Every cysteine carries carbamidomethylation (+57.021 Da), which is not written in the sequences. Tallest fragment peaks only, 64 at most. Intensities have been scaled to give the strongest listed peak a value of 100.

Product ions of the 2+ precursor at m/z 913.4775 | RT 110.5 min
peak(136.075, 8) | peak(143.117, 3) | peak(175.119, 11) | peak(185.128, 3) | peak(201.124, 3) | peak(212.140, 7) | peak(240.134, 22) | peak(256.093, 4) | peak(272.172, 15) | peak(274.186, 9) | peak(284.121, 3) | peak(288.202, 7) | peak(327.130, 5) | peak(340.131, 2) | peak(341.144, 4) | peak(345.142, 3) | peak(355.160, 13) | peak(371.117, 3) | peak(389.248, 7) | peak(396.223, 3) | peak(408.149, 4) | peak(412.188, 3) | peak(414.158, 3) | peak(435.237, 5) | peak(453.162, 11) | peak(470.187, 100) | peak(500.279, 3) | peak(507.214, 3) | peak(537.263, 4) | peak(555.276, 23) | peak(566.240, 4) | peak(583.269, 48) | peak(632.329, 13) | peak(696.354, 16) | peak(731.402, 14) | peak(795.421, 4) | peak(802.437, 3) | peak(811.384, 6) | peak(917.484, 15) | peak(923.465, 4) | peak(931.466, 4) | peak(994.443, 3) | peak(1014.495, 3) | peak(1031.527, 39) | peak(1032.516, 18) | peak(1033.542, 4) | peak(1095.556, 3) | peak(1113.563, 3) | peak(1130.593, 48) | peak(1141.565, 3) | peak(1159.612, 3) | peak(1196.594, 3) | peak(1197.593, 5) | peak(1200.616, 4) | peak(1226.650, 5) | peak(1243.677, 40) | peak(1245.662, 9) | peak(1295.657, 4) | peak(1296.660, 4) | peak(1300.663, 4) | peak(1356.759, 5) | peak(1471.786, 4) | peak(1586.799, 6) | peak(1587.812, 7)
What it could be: {"(+26)-VNDDIIVNWVNETLR": "90%"}
Modifications: an acetaldehyde adduct on the N-terminus | Calculated monoisotopic mass: 1824.9370 Da | Mass error: +1.9 ppm | Bond coverage: 12 of 14 | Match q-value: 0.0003 | Organism: Homo sapiens | Measured neutral mass: 1824.940 Da
Peak assignments:
peak(136.075, 8) unassigned | peak(143.117, 3) unassigned | peak(175.119, 11) y1 | peak(185.128, 3) unassigned | peak(201.124, 3) unassigned | peak(212.140, 7) a2 | peak(240.134, 22) b2 | peak(256.093, 4) unassigned | peak(272.172, 15) unassigned | peak(274.186, 9) unassigned | peak(284.121, 3) unassigned | peak(288.202, 7) y2 | peak(327.130, 5) internal NET-H2O | peak(340.131, 2) unassigned | peak(341.144, 4) unassigned | peak(345.142, 3) internal NET | peak(355.160, 13) b3 | peak(371.117, 3) unassigned | peak(389.248, 7) y3 | peak(396.223, 3) unassigned | peak(408.149, 4) unassigned | peak(412.188, 3) unassigned | peak(414.158, 3) unassigned | peak(435.237, 5) unassigned | peak(453.162, 11) b4-NH3 | peak(470.187, 100) b4 | peak(500.279, 3) y4-H2O | peak(507.214, 3) unassigned | peak(537.263, 4) unassigned | peak(555.276, 23) a5 | peak(566.240, 4) b5-NH3 | peak(583.269, 48) b5 | peak(632.329, 13) y5 | peak(696.354, 16) b6 | peak(731.402, 14) y6 | peak(795.421, 4) b7 | peak(802.437, 3) unassigned | peak(811.384, 6) unassigned | peak(917.484, 15) y7 | peak(923.465, 4) unassigned | peak(931.466, 4) unassigned | peak(994.443, 3) unassigned | peak(1014.495, 3) y8-NH3 | peak(1031.527, 39) y8 | peak(1032.516, 18) unassigned | peak(1033.542, 4) unassigned | peak(1095.556, 3) unassigned | peak(1113.563, 3) y9-NH3 | peak(1130.593, 48) y9 | peak(1141.565, 3) unassigned | peak(1159.612, 3) unassigned | peak(1196.594, 3) unassigned | peak(1197.593, 5) unassigned | peak(1200.616, 4) unassigned | peak(1226.650, 5) y10-NH3 | peak(1243.677, 40) y10 | peak(1245.662, 9) unassigned | peak(1295.657, 4) unassigned | peak(1296.660, 4) unassigned | peak(1300.663, 4) unassigned | peak(1356.759, 5) y11 | peak(1471.786, 4) y12 | peak(1586.799, 6) y13 | peak(1587.812, 7) y13 M+1

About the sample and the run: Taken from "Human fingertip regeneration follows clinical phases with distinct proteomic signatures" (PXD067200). Organism: Homo sapiens. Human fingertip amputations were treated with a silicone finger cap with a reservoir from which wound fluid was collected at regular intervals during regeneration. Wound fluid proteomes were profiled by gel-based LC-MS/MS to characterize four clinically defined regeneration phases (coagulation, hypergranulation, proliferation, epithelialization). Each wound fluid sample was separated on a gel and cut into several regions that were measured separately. Sample details: material: wound fluid; clinical group: fingertip amputation wound; treatment: silicone finger cap. Digestion: trypsin. The instrument used was Q Exactive HF.